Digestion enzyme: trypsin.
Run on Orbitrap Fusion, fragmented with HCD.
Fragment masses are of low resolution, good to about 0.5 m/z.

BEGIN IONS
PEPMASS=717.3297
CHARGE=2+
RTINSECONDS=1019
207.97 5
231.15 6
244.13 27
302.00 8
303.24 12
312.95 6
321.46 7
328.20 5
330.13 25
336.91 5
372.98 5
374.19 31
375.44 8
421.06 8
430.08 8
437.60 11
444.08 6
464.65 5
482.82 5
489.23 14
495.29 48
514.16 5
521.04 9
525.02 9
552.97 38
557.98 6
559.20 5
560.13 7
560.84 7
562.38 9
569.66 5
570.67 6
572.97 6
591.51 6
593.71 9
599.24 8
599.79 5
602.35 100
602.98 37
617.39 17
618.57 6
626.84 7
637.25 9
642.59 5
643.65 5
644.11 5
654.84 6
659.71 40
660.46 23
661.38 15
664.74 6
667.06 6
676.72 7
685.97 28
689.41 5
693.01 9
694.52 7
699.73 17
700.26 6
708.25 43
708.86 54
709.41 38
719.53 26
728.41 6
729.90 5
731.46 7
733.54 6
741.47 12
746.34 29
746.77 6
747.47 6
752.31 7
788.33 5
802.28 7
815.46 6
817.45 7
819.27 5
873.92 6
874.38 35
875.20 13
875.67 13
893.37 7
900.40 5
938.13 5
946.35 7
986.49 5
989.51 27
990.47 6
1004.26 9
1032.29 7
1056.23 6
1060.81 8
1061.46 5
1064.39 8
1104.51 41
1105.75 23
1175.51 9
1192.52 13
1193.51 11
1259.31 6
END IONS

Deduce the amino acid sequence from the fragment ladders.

The uncharged mass of the precursor at m/z 717.3297 (2+) is 1432.645 Da.

y series, read from the C-terminus, starting from water plus a proton (19.018):
y2 303.24: +284.22 = possibly F + H, or H + M(+15.99), or K/Q + R
y3 374.19: +70.95 = A
y4 489.23: +115.04 = D
y5 617.39: +128.16 = K/Q
y6 746.34: +128.95 = E
y7 874.38: +128.04 = K/Q
y8 989.51: +115.13 = D
y9 1104.51: +115.00 = D
Last y ion to MH+: 329.14 = unidentified residues

b ladder, starting at 1.007 for a proton, read from the N-terminus:
b2 231.15: +230.14 = possibly D + D, or E + T, or M + V
b3 330.13: +98.98 = V
b5 560.13: +230.00 = possibly D + D, or E + T, or M + V

Putting the steps together: [230.14 Da]VDD(K/Q)E(K/Q)DA[284.22 Da]. This is not a full sequence.

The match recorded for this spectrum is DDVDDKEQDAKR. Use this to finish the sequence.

230.14 Da is DD, whose residues add up to 230.054.
284.22 Da is KR, whose residues add up to 284.196.
Whole peptide: calculated 1432.643 Da, measured 1432.645.

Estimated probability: 0.99
Ions assigned: 303.24 is y2 +KR; 374.19 is y3 +A; 489.23 is y4 +D; 617.39 is y5 +Q; 746.34 is y6 +E; 874.38 is y7 +K; 989.51 is y8 +D; 495.29 is y8++; 1104.51 is y9 +D; 552.97 is y9++; 602.35 is y10++ +V; 659.71 is y11++ +D; 231.15 is b2 +DD; 330.13 is b3 +V; 560.13 is b5 +DD; 599.24 is y5-H2O; 728.41 is y6-H2O; 302.00 is a3; 708.25 is p-H2O++; 618.57 is y5 isotope; 875.20 is y7 isotope; 990.47 is y8 isotope